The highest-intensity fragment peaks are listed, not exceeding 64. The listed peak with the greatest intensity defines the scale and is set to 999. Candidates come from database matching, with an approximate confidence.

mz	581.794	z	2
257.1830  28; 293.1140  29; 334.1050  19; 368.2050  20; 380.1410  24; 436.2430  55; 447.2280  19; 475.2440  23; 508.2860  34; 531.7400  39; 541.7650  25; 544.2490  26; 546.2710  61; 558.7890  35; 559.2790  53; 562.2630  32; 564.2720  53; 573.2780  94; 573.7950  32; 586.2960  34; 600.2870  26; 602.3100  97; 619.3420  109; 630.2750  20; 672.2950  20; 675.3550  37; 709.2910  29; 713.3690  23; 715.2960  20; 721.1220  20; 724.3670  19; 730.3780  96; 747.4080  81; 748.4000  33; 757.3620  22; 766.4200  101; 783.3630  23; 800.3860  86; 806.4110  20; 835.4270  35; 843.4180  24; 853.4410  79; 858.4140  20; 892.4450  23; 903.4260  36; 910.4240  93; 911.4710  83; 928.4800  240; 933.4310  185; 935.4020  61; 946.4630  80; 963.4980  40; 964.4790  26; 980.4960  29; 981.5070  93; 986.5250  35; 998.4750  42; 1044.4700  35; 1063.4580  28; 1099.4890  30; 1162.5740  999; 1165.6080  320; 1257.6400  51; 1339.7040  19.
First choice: AYKKQFSQY
Certainty: confident, 99%
Theoretical neutral mass: 1161.5819 Da; Share of listed intensity explained: 53%; Bonds covered: 8 of 8; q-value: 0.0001; Protein: Large ribosomal subunit protein uL18 (RPL5, P46777); Stretches of unproven order: none
Ions assigned:
257.1830  28 = n/a; 293.1140  29 = y2-NH3+; 334.1050  19 = n/a; 368.2050  20 = n/a; 380.1410  24 = y3-NH3+; 436.2430  55 = n/a; 447.2280  19 = n/a; 475.2440  23 = n/a; 508.2860  34 = n/a; 531.7400  39 = n/a; 541.7650  25 = n/a; 544.2490  26 = n/a; 546.2710  61 = y8++; 558.7890  35 = n/a; 559.2790  53 = n/a; 562.2630  32 = n/a; 564.2720  53 = n/a; 573.2780  94 = parent-NH3++; 573.7950  32 = n/a; 586.2960  34 = n/a; 600.2870  26 = n/a; 602.3100  97 = b5-NH3+; 619.3420  109 = b5+; 630.2750  20 = n/a; 672.2950  20 = y5+; 675.3550  37 = n/a; 709.2910  29 = n/a; 713.3690  23 = n/a; 715.2960  20 = n/a; 721.1220  20 = n/a; 724.3670  19 = n/a; 730.3780  96 = n/a; 747.4080  81 = n/a; 748.4000  33 = b6-H2O+; 757.3620  22 = n/a; 766.4200  101 = b6+; 783.3630  23 = y6-NH3+; 800.3860  86 = y6+; 806.4110  20 = n/a; 835.4270  35 = b7-H2O+; 843.4180  24 = n/a; 853.4410  79 = b7+; 858.4140  20 = n/a; 892.4450  23 = n/a; 903.4260  36 = n/a; 910.4240  93 = n/a; 911.4710  83 = y7-NH3+; 928.4800  240 = y7+; 933.4310  185 = n/a; 935.4020  61 = n/a; 946.4630  80 = n/a; 963.4980  40 = b8-H2O+; 964.4790  26 = b8-NH3+; 980.4960  29 = n/a; 981.5070  93 = b8+; 986.5250  35 = n/a; 998.4750  42 = n/a; 1044.4700  35 = n/a; 1063.4580  28 = n/a; 1099.4890  30 = n/a; 1162.5740  999 = parent+; 1165.6080  320 = n/a; 1257.6400  51 = n/a; 1339.7040  19 = n/a.

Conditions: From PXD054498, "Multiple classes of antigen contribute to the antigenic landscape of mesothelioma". Sample source (organism): Homo sapiens. Experimental condition: material: pleural effusion cells; clinical group: epithelioid malignant pleural mesothelioma; extract: HLA class I peptides (W6/32 immunoprecipitation). The peptides went into the measurement without being digested by a protease. Acquisition instrument: Bruker Daltonics timsTOF series.